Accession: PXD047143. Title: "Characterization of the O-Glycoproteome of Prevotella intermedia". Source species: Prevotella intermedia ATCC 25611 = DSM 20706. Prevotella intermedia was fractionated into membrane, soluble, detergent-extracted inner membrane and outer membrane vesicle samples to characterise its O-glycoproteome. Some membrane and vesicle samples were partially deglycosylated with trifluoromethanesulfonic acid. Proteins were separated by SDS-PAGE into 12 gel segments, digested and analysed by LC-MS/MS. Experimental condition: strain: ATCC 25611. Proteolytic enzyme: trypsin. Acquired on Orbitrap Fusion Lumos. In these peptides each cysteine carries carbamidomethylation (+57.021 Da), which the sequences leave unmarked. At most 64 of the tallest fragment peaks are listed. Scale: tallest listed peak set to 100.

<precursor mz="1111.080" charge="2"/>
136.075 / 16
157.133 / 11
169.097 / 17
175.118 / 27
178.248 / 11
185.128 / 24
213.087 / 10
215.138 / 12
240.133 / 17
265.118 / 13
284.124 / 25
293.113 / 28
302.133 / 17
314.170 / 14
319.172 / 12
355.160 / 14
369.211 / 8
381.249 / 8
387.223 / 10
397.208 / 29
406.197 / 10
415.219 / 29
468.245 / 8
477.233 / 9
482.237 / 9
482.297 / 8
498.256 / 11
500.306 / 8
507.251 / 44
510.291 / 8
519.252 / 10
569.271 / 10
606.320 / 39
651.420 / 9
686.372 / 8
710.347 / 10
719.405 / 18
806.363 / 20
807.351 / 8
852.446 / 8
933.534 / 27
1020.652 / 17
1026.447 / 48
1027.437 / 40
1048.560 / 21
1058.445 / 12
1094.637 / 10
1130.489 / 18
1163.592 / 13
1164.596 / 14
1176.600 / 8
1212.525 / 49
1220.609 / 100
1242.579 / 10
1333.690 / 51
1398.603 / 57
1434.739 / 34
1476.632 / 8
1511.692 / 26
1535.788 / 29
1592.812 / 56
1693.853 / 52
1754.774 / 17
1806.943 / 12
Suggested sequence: IAEALTGTTLSDDTLIVSTSGR (confidence 90%)
Chemical formula: C93H161N25O37
Monoisotopic mass: 2220.1485 Da
Backbone bonds with an ion: 10 of 21
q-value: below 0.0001
Neutral mass: 2220.145 Da
Residues whose order the peaks leave open: I1-A2, A4-S11, T14-L15, S18-T19, S20-G21
Assignments: 157.13: a(2), 175.12: y(1), 185.13: b(2), 314.17: b(3), 319.17: y(3), 507.25: y(5), 606.32: y(6), 719.41: y(7), 933.53: y(9), 1048.56: y(10), 1163.59: y(11), 1164.60: y(11) iso1
Apparently also in the isolation window: IDPAANQIWWGYGTETENR (2+), giving 397.21: b(4), 468.25: b(5), 519.25: y(4), 710.35: b(7), 806.36: y(7), 1026.45: y(9), 1212.53: y(10), 1398.60: y(11), 1511.69: y(12)